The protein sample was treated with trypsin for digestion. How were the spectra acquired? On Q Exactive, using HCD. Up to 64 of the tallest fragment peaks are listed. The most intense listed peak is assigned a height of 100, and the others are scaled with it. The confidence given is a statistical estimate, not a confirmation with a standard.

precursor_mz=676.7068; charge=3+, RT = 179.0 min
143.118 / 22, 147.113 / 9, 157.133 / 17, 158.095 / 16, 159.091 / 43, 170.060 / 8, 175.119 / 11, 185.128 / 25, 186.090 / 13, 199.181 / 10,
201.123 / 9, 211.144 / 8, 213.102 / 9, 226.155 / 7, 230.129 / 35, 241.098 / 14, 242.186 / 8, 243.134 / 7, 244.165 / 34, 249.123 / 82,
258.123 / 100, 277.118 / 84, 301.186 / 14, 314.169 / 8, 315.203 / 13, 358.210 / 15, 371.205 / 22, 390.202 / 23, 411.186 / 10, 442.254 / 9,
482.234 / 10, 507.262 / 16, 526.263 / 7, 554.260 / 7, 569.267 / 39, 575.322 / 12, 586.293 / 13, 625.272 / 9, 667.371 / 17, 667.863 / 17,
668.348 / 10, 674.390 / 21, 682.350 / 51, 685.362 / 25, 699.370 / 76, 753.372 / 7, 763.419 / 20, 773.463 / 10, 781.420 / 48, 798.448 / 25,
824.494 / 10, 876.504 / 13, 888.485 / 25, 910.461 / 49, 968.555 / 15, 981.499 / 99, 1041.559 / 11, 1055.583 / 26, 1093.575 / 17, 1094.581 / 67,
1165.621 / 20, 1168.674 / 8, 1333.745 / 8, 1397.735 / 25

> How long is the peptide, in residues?
Peptide length = 18 residues.

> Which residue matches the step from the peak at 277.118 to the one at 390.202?
Observed 113.084, residue mass 113.084, matched to leucine or isoleucine (L/I).

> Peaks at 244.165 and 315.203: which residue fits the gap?
The spacing of 71.038 matches alanine (A), whose residue mass is 71.037.

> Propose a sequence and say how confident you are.
FELIKPPTDVDVVM(ox)IAPK, confident

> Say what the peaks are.
277.12 [b2] | 249.12 [a2] | 699.37 [y13++] | 244.17 [y2] | 888.49 [y8] | 1397.74 [y13] | 390.20 [b3] | 674.39 [y6] | 763.42 [y14++] | 667.37 [y13-CH4SO++] | 315.20 [y3] | 876.50 [y16++] | 575.32 [y5] | 1041.56 [b9] | 773.46 [y7] | 411.19 [internal PPTD] | 147.11 [y1] | 1333.75 [y13-CH4SO] | 314.17 [internal VDV] | 226.16 [y2-H2O]
Probable co-eluting peptide: ALLSGLLVDQAPR (2+), giving 175.12 [y1] | 185.13 [b2] | 586.29 [y5] | 685.36 [y6] | 798.45 [y7] | 968.56 [y9] | 1055.58 [y10] | 1168.67 [y11]